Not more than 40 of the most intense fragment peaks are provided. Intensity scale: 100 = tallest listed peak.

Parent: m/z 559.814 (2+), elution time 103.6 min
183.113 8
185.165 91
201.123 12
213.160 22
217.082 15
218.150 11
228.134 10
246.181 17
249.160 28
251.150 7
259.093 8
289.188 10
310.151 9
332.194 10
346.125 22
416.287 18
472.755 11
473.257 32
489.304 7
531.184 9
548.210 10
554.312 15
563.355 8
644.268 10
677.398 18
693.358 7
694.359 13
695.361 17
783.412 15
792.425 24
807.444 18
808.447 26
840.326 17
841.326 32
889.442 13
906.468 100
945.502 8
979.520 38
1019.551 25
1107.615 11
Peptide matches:
1. VLNDNFGIVK (confidence 0.99)
Molecular formula: C51H83N13O15
Calculated monoisotopic mass: 1117.6132 Da
Share of listed intensity explained: 44%
Backbone bonds with an ion: 7 of 9
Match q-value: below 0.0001
Protein match: Glyceraldehyde-3-phosphate dehydrogenase (gapA, Q8KCE2)
Location: 164-173
Organism: Chlorobaculum tepidum
Neutral mass: 1117.613 Da
Explained peaks:
183.113 8 n/a
185.165 91 a2
201.123 12 n/a
213.160 22 b2
217.082 15 n/a
218.150 11 n/a
228.134 10 int LN
246.181 17 y2
249.160 28 n/a
251.150 7 n/a
259.093 8 n/a
289.188 10 n/a
310.151 9 n/a
332.194 10 n/a
346.125 22 n/a
416.287 18 y4
472.755 11 n/a
473.257 32 n/a
489.304 7 n/a
531.184 9 n/a
548.210 10 n/a
554.312 15 n/a
563.355 8 y5
644.268 10 n/a
677.398 18 y6
693.358 7 n/a
694.359 13 n/a
695.361 17 n/a
783.412 15 n/a
792.425 24 y7
807.444 18 n/a
808.447 26 n/a
840.326 17 n/a
841.326 32 n/a
889.442 13 y8-NH3
906.468 100 y8
945.502 8 n/a
979.520 38 n/a
1019.551 25 y9
1107.615 11 n/a
Further peaks fit a co-eluting peptide: ISEELKGGASFASLAAK (3+, m/z 560.31): 201.123 (b2), 218.150 (y2), 289.188 (y3), 489.304 (y5), 979.520 (y11), 1107.615 (y12)

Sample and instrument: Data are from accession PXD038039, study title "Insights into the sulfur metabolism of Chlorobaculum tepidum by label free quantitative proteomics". Sample: Chlorobaculum tepidum TLS. Sample details: material: whole cell lysate; time: 40 hours post incubation. Enzyme: trypsin. Fragmentation mode: HCD.